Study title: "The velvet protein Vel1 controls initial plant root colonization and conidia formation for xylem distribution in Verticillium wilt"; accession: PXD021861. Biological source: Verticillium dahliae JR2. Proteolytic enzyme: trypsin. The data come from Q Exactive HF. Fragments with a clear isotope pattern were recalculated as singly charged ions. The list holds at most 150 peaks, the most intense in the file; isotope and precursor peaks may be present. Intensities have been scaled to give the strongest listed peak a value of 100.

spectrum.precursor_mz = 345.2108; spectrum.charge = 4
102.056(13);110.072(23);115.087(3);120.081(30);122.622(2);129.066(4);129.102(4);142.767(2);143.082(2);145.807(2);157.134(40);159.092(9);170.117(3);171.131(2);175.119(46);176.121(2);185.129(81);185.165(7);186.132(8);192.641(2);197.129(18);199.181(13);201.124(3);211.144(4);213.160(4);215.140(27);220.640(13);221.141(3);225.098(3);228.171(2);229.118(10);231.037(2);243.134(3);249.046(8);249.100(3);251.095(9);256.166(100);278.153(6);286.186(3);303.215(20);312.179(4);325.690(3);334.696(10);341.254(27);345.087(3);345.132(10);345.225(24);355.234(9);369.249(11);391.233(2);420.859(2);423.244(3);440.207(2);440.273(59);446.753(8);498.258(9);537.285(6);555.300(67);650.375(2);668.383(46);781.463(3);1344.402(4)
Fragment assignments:
m/z 175.119: y1
m/z 303.215: y2
m/z 440.273: y3
m/z 220.640: y3++
m/z 555.300: y4
m/z 278.153: y4++
m/z 668.383: y5
m/z 334.696: y5++
m/z 781.463: y6
m/z 391.233: y6++
m/z 185.129: b2
m/z 256.166: b3
m/z 369.249: b4
m/z 286.186: y2-NH3
m/z 423.244: y3-NH3
m/z 537.285: y4-H2O
m/z 650.375: y5-H2O
m/z 325.690: y5-H2O++
m/z 446.753: y7-H2O++
m/z 157.134: a2
m/z 228.171: a3
m/z 341.254: a4
m/z 115.087: int(AA-CO)
m/z 143.082: int(AA)
m/z 185.165: int(IV-CO)
m/z 201.124: int(VE-CO)
m/z 213.160: int(IV)
m/z 215.140: int(EI-CO)
m/z 229.118: int(VE)
m/z 243.134: int(EI)
m/z 355.234: int(AAIV)
m/z 102.056: imm(E)
m/z 110.072: imm(H)
m/z 176.121: y1 M+1
m/z 186.132: b2 M+1
m/z 221.141: y3++ M+1
First choice: LAAIVEIIDHKR 0.99
Modified residues: none
Elemental formula: C62H108N18O17
Calculated monoisotopic mass: 1376.8140 Da
Share of listed intensity explained: 79%
Bond coverage: 9 of 11
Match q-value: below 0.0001
Protein match: Large ribosomal subunit protein eL14 domain-containing protein (BJF96_g8771, A0A2J8E1S0)
Protein positions: 32-43
Precursor neutral mass: 1376.814 Da